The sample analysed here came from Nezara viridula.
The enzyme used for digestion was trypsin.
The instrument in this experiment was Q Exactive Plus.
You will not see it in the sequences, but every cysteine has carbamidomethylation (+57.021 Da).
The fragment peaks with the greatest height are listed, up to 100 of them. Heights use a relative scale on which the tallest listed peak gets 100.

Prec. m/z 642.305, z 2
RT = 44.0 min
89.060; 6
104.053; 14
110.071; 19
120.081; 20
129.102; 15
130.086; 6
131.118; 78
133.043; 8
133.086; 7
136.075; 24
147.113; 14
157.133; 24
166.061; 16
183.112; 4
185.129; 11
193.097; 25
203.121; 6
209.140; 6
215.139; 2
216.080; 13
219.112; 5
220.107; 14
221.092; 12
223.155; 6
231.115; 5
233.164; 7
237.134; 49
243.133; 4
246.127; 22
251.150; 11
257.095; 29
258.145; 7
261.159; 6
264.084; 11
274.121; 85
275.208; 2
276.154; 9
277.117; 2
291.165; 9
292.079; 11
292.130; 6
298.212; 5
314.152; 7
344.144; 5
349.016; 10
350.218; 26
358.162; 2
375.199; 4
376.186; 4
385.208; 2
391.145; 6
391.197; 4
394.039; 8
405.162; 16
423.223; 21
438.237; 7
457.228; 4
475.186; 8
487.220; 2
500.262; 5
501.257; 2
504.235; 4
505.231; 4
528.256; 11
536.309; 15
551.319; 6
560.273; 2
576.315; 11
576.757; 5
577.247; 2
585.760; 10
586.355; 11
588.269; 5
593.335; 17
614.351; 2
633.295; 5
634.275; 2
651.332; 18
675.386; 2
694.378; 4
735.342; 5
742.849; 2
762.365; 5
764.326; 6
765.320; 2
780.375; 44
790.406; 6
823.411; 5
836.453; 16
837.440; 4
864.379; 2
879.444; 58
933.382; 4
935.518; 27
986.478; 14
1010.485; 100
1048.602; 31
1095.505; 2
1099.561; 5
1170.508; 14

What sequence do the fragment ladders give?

Since the precursor at m/z 642.305 has charge 2+, its neutral mass is 1282.595 Da.

We read the y series from the C-terminus, starting from water plus a proton (19.018):
y1 147.113: +128.095 = K
y2 276.154: +129.041 = E
y3 423.223: +147.069 = F
y4 536.309: +113.086 = L/I
y5 651.332: +115.023 = D
y6 780.375: +129.043 = E
y7 879.444: +99.069 = V
y8 1010.485: +131.041 = M
y9 1170.508: +160.023 = C(+57.02)
Last y ion to MH+: 113.09 = L/I

The b series goes from the N-terminus, and its starting value is a proton (1.007):
b2 274.121: +273.114 = a gap that fits C(+57.02) + L/I, or S + W (order open)
b3 405.162: +131.041 = M
b4 504.235: +99.073 = V

The assignment is LCMVEDLFEK, and calculation gives its mass as 1282.594 Da. The mass differences alone cannot distinguish L from I.

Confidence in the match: 0.99
Annotation:
m/z 104.053: immonium M
m/z 120.081: immonium F
m/z 129.102: y1-H2O
m/z 130.086: y1-NH3
m/z 133.043: immonium C(cam)
m/z 147.113: y1
m/z 246.127: a2
m/z 258.145: y2-H2O
m/z 274.121: b2
m/z 276.154: y2
m/z 344.144: internal-VED
m/z 358.162: internal-EDL
m/z 376.186: internal-DLF
m/z 391.145: internal-CMV
m/z 405.162: b3
m/z 423.223: y3
m/z 457.228: internal-VEDL
m/z 475.186: internal-MVED
m/z 504.235: b4
m/z 505.231: internal-EDLF
m/z 536.309: y4
m/z 576.757: y9-H2O²⁺
m/z 577.247: y9-NH3²⁺
m/z 585.760: y9²⁺
m/z 633.295: p-H2O²⁺
m/z 651.332: y5
m/z 762.365: y6-H2O
m/z 780.375: y6
m/z 879.444: y7
m/z 1010.485: y8
m/z 1170.508: y9
Likely co-fragmented peptide: VHLVGLDIFSGK/2 at m/z 642.87, with b2 237.134, y3 291.165, b3 350.218, y4 438.237, y5 551.319, y8 836.453, y9 935.518, y10 1048.602